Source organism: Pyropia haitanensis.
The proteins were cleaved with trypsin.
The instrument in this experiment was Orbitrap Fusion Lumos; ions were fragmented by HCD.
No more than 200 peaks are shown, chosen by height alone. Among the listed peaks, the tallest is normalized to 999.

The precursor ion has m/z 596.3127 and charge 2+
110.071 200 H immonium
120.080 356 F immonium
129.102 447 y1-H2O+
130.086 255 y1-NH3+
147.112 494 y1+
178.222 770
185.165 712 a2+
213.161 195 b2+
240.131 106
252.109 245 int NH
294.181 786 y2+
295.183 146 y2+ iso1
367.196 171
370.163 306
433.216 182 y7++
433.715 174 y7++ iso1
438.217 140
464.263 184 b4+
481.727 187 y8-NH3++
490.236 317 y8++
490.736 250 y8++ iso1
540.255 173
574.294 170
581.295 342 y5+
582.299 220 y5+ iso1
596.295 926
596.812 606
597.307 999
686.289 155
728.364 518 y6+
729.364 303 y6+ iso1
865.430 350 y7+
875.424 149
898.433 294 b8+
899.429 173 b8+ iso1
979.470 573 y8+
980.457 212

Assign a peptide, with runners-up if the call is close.
1. LVNHFSAEFK | secure, 99%